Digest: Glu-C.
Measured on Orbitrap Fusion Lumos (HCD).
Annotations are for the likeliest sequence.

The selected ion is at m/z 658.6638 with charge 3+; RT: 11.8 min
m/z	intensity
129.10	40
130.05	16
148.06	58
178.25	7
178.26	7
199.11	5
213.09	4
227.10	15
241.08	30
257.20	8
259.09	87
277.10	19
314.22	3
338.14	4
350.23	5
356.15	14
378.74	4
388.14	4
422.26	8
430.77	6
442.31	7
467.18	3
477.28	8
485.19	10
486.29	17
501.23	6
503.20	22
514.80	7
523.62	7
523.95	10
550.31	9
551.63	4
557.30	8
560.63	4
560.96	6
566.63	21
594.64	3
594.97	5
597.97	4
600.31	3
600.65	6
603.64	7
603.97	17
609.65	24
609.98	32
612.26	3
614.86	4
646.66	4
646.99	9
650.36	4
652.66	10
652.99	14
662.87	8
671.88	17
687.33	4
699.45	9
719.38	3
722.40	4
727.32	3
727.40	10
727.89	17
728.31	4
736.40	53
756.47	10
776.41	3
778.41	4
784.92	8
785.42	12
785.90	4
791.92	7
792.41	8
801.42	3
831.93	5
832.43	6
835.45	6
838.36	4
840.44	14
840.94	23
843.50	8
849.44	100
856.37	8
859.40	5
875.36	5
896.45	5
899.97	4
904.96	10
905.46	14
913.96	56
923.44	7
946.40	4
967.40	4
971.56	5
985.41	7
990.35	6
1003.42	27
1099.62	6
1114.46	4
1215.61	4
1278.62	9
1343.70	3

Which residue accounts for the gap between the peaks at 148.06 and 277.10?
The difference is 129.04, which corresponds to glutamate (E), residue mass 129.04.

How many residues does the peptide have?
19 residues in total.

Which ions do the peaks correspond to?
m/z 148.06: y1
m/z 277.10: y2
m/z 503.20: y4
m/z 875.36: y7
m/z 946.40: y8
m/z 1003.42: y9
m/z 859.40: y17^2
m/z 923.44: y18^2
m/z 257.20: b2
m/z 129.10: b2^2
m/z 314.22: b3
m/z 442.31: b4
m/z 699.45: b7
m/z 350.23: b7^2
m/z 756.47: b8
m/z 378.74: b8^2
m/z 843.50: b9
m/z 422.26: b9^2
m/z 971.56: b10
m/z 486.29: b10^2
m/z 514.80: b11^2
m/z 1099.62: b12
m/z 550.31: b12^2
m/z 671.88: b14^2
m/z 736.40: b15^2
m/z 784.92: b16^2
m/z 849.44: b17^2
m/z 913.96: b18^2
m/z 130.05: y1-H2O
m/z 259.09: y2-H2O
m/z 388.14: y3-H2O
m/z 485.19: y4-H2O
m/z 985.41: y9-H2O
m/z 1114.46: y10-NH3
m/z 477.28: b10-H2O^2
m/z 662.87: b14-H2O^2
m/z 727.40: b15-H2O^2
m/z 727.89: b15-NH3^2
m/z 776.41: b16-NH3^2
m/z 840.44: b17-H2O^2
m/z 840.94: b17-NH3^2
m/z 904.96: b18-H2O^2
m/z 905.46: b18-NH3^2
m/z 652.66: parent-H2O^3
m/z 652.99: parent-NH3^3
m/z 199.11: int. EP-CO
m/z 227.10: int. EP
m/z 338.14: int. EPE-H2O
m/z 356.15: int. EPE
m/z 785.42: b16^2 isotope

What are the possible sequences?
KKGKGSLGSQGAKDEPEEE
Match confidence: 0.99
Competing matches: nothing close

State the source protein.
Treacle protein (TCOF1, Q13428), residues 1402 to 1420.